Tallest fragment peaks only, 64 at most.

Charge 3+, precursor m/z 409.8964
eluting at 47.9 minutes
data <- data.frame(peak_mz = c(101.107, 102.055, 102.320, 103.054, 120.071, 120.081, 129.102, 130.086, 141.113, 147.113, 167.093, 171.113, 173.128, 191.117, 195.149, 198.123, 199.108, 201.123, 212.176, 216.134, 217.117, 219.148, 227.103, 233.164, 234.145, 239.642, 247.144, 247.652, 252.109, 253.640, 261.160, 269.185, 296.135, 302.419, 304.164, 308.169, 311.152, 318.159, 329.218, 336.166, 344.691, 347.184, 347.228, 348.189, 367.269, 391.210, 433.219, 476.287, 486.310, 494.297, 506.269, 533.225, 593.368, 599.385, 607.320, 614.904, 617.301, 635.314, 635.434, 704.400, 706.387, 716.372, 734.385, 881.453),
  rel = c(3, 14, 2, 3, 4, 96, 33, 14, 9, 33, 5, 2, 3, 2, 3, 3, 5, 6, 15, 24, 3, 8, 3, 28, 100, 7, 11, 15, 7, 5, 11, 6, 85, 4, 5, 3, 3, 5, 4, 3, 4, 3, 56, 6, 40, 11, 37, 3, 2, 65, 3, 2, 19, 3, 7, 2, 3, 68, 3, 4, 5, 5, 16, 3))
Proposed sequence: TH[Carbamidomethyl]LPEVFLSK [medium]; alternatively [Carbamidomethyl]-THLPEVFLSK [very low]
Same sequence; the site is what is uncertain.
Precursor neutral mass: 1226.667 Da
Peaks accounted for for the leading candidate: y1 147.113 | y2 234.145 | y3 347.228 | y4 494.297 | y4(2+) 247.652 | y5 593.368 | b2 296.135 | b4 506.269 | b4(2+) 253.640 | b5 635.314 | b5(2+) 318.159 | b6 734.385 | b7 881.453 | y1-H2O 129.102 | y1-NH3 130.086 | y2-H2O 216.134 | y2-NH3 217.117 | y3-H2O 329.218 | y4-H2O 476.287 | y6-H2O 704.400 | b3-H2O 391.210 | b5-H2O 617.301 | b6-H2O 716.372 | a5 607.320 | a6 706.387 | int LS-CO 173.128 | int PE-CO 199.108 | int LS 201.123 | int VF-CO 219.148 | int PE 227.103 | int FL-CO 233.164 | int VF 247.144 | int FL 261.160 | int H[Carbamidomethyl]L 308.169 | int FLS 348.189 | imm. K 101.107 | imm. E 102.055 | imm. F 120.081

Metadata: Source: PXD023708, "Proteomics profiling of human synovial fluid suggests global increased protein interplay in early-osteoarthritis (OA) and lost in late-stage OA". Material from Homo sapiens was analysed. The study profiles the synovial fluid proteome of patients with late-stage knee osteoarthritis (arthroplasty), early knee osteoarthritis (arthroscopy for degenerative meniscal tear) and deceased controls without knee osteoarthritis. It examines differential expression and protein co-expression across the groups. Samples were measured mainly by data-independent acquisition, with some data-dependent runs. Sample details: material: synovial fluid; clinical group: knee osteoarthritis. Digest: trypsin. The peptide ions were fragmented by HCD; the mass spectrometer was Q Exactive HF-X.